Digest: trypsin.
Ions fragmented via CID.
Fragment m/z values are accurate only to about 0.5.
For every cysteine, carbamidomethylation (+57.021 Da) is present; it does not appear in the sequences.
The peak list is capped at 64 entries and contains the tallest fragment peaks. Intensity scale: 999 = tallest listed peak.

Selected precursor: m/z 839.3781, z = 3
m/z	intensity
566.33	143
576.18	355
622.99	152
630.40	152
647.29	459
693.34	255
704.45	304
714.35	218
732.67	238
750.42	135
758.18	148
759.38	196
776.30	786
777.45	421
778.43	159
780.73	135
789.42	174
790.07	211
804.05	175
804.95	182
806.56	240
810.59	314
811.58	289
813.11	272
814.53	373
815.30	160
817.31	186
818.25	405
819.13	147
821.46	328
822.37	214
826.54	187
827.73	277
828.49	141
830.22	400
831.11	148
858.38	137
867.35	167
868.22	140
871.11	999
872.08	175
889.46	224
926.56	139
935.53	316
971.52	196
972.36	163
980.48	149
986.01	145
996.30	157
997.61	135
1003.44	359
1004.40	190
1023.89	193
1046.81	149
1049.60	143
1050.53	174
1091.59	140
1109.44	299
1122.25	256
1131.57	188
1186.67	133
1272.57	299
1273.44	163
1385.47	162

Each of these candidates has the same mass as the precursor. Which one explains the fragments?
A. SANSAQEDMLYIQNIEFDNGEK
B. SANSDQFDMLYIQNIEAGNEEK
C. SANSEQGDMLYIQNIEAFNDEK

B: SANSDQFDMLYIQNIEAGNEEK. A count of matched b and y ions gives 1 for A, 16 for B and 2 for C.

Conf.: confident, 99%
Interpreted peaks: 566.33 -> y10^2, 576.18 -> y5, 622.99 -> y11^2, 647.29 -> y6, 693.34 -> b12^2, 704.45 -> y12^2, 750.42 -> b7, 776.30 -> y7, 777.45 -> y7 13C, 814.53 -> b14^2, 826.54 -> y14^2, 871.11 -> b15^2, 889.46 -> y8, 926.56 -> b16-H2O^2, 935.53 -> b16^2, 996.30 -> b9, 1003.44 -> y9, 1004.40 -> y9 13C, 1109.44 -> b10, 1131.57 -> y10, 1272.57 -> b11, 1273.44 -> b11 13C